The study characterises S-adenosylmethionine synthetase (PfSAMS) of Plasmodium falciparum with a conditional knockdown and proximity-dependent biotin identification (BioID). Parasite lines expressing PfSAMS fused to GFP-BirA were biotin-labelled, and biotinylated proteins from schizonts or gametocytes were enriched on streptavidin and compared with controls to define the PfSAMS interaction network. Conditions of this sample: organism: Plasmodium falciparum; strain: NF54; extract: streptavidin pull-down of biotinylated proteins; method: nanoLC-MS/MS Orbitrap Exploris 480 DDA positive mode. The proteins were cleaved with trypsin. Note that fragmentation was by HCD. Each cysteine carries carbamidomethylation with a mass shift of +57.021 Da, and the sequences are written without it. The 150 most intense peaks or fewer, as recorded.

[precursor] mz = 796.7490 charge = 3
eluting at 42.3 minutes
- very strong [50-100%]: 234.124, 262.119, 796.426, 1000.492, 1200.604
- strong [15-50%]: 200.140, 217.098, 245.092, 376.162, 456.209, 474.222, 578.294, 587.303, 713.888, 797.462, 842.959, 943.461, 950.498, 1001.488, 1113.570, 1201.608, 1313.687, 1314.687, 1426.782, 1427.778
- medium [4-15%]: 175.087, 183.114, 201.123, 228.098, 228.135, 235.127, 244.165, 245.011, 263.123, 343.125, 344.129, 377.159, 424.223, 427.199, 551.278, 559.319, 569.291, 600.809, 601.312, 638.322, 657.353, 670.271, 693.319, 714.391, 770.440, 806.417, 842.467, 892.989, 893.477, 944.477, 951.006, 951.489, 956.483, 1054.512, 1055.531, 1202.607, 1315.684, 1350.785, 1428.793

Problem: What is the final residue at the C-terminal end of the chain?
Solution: K (lysine).

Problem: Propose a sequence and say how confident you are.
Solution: NFNIDTGSILISIGHIDSCALK (99%)

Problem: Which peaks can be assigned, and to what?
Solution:
183.114	int SI-H2O
200.140	int NI-CO
201.123	int SI
228.135	int NI
234.124	a2
235.127	a2+i
245.092	b2-NH3
262.119	b2
263.123	b2+i
376.162	b3
578.294	y5
600.809	y11²⁺
601.312	y11²⁺+i
657.353	y12²⁺
693.319	y6
713.888	y13²⁺
714.391	y13²⁺+i
770.440	y14²⁺
806.417	y7
842.467	y16²⁺
892.989	y17²⁺
943.461	y8
950.498	y18²⁺
951.006	y18²⁺+i
1000.492	y9
1001.488	y9+i
1055.531	y20-NH3²⁺
1113.570	y10
1200.604	y11
1201.608	y11+i
1202.607	y11+2i
1313.687	y12
1314.687	y12+i
1315.684	y12+2i
1426.782	y13
1427.778	y13+i
1428.793	y13+2i

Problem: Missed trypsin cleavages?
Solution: Zero missed sites.

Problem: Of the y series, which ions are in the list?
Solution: y5, y6, y7, y8, y9, y10, y11, y12, y13, y14, y16, y17 and y18.

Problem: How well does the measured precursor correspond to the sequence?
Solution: The deviation from the calculated m/z of 796.7458 is +4.0 ppm.

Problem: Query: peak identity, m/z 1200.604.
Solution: m/z 1200.604, ion y11, the last 11 residues (SIGHIDSCALK), charge 1+.